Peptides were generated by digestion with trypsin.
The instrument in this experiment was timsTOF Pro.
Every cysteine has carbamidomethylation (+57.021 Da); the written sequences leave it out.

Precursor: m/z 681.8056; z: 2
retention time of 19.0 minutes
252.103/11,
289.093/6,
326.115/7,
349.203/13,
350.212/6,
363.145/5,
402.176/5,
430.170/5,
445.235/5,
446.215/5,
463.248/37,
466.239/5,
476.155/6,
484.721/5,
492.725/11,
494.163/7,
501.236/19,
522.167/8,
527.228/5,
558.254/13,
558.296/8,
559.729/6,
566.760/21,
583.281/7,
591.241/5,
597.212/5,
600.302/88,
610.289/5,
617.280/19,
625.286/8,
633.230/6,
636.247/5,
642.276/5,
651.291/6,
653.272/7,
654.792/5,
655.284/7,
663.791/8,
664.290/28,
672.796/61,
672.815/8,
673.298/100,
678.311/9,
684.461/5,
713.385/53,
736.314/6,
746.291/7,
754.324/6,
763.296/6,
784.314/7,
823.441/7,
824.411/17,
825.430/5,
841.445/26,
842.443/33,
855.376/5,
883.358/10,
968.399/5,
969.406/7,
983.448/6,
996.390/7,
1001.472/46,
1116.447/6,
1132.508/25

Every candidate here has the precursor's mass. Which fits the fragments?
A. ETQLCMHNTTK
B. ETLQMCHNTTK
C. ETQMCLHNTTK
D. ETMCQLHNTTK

Candidate D. The number of matched b and y ions is 7 for A, 7 for B, 8 for C and 12 for D.

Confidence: 99%
Fragment assignments: 349.203 [y3] | 463.248 [y4] | 600.302 [y5] | 713.385 [y6] | 841.445 [y7] | 1001.472 [y8] | 501.236 [y8^2+] | 1132.508 [y9] | 566.760 [y9^2+] | 617.280 [y10^2+] | 522.167 [b4] | 763.296 [b6] | 445.235 [y4-H2O] | 446.215 [y4-NH3] | 583.281 [y5-NH3] | 823.441 [y7-H2O] | 824.411 [y7-NH3] | 983.448 [y8-H2O] | 492.725 [y8-NH3^2+] | 558.254 [y9-NH3^2+] | 996.390 [b8-H2O] | 672.796 [p-H2O^2+] | 673.298 [p-NH3^2+] | 289.093 [internal-CQ] | 402.176 [internal-CQL] | 466.239 [internal-LHNT]